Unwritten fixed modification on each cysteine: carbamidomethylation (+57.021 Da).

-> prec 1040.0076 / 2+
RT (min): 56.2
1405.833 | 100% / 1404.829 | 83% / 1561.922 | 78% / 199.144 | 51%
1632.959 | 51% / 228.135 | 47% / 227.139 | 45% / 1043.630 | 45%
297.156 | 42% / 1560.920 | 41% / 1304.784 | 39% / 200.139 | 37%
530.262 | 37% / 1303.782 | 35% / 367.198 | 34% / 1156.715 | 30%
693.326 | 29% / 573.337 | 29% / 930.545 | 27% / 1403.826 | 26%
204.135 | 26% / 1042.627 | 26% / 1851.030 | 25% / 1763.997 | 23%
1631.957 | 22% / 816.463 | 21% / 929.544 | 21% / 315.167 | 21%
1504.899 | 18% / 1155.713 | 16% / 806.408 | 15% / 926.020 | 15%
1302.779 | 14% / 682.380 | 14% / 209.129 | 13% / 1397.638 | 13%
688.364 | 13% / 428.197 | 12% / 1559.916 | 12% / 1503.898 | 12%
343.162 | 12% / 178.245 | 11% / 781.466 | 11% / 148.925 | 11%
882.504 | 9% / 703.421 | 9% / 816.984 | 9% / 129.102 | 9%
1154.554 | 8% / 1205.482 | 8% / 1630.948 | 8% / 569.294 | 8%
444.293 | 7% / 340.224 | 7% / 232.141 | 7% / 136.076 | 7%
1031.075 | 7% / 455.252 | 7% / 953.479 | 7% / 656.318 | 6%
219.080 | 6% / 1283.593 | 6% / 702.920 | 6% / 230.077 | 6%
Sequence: [Acetyl]-ALIDNLNENSFLYYYGK (prob. 85%)
Modified residues: acetylation on the N-terminus
Molecular formula: C97H139N21O30
Mass error: +0.5 ppm
Share of listed intensity explained: 24%
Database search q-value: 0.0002
Precursor neutral mass: 2078.001 Da
Residues the ladder does not order: A1-L2, N9-S10, G16-K17
Fragment matches: a2+ at 199.14, b2+ at 227.14, y4+ at 530.26, y3+ at 367.20, y5+ at 693.33, y2+ at 204.14, y6+ at 806.41, b6+ at 682.38, b2-H2O+ at 209.13, y11+ at 1397.64, internal IDN at 343.16, y1-H2O+ at 129.10, y9+ at 1154.55, b5+ at 569.29, b3+ at 340.22, Imm-Y at 136.08, b4+ at 455.25, y7+ at 953.48, y10+ at 1283.59

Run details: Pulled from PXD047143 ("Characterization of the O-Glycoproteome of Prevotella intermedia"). The sample was prepared from Prevotella intermedia ATCC 25611 = DSM 20706. Sample conditions: strain: ATCC 25611. The digestion used trypsin. Instrument: Orbitrap Fusion Lumos.